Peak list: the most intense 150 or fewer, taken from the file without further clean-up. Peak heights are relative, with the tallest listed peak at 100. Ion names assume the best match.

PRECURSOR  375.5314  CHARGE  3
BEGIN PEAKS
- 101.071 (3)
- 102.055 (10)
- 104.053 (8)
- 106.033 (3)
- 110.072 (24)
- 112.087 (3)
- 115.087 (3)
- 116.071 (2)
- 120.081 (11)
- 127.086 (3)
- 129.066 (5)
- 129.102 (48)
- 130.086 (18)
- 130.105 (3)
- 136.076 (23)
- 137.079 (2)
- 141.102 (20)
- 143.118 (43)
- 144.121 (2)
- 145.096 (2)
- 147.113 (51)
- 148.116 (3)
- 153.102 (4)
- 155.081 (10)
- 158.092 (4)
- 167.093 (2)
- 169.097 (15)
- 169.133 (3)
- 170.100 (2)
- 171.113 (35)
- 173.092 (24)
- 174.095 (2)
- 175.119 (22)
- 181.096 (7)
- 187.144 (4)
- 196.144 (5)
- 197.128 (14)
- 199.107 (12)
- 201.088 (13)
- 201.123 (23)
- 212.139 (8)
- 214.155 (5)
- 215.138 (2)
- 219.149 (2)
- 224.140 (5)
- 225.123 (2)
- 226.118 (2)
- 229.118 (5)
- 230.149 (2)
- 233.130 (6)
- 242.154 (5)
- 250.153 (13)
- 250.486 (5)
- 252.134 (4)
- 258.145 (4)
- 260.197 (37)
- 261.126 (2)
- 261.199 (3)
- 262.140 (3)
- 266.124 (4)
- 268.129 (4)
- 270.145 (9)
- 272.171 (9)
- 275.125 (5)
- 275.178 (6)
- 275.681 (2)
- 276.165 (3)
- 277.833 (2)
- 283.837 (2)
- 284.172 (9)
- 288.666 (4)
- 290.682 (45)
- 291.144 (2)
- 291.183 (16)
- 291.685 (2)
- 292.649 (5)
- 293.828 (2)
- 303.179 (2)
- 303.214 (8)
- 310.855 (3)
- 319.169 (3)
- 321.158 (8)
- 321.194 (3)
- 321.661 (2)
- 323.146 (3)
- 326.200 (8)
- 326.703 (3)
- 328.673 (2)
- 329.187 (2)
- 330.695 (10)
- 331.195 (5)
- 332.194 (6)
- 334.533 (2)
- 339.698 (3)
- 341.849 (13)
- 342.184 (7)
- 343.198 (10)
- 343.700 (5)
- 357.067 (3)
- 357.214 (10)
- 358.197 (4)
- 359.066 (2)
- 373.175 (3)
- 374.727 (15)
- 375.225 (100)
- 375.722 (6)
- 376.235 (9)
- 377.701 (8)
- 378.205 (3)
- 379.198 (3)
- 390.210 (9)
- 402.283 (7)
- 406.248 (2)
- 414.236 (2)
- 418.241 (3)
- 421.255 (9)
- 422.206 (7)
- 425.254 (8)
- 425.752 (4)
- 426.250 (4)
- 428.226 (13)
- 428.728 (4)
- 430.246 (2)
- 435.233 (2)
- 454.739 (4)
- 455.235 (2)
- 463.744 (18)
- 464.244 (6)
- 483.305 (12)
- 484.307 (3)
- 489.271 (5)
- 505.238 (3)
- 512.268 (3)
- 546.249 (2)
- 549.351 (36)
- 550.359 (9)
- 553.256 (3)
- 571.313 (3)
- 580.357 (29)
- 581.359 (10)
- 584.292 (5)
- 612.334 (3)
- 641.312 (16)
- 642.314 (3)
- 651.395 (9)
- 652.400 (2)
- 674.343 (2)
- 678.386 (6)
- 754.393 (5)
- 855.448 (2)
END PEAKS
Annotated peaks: 110.072 imm. H, 112.087 imm. R-NH3, 158.092 y1-NH3, 171.113 a2, 175.119 y1, 181.096 b2-H2O, 199.107 b2, 252.134 b3-H2O, 270.145 b3, 276.165 y2, 292.649 y4^2+, 321.158 y5^2+, 321.661 y5^2+ isotope, 341.849 y9^3+, 342.184 y9^3+ isotope, 343.198 int(ATLG), 377.701 y6^2+, 378.205 y6^2+ isotope, 390.210 y3, 428.226 y7^2+, 428.728 y7^2+ isotope, 454.739 y8-H2O^2+, 455.235 y8-NH3^2+, 463.744 y8^2+, 464.244 y8^2+ isotope, 512.268 y9^2+, 584.292 y4, 641.312 y5, 642.314 y5 isotope, 754.393 y6, 855.448 y7
Best hit: TPATLGH(+57.02)NTR
Estimated confidence: probable, 90%
Modifications: carbamidomethylation on H7; Mass error: -0.9 ppm; Cleavages seen: 9 of 9; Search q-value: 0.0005

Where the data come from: Species: Mus musculus. Recorded for this sample: genotype: wild type; material: kidney; extract: integral membrane fraction (carbonate-extracted); time: adult. Proteolytic enzyme: trypsin.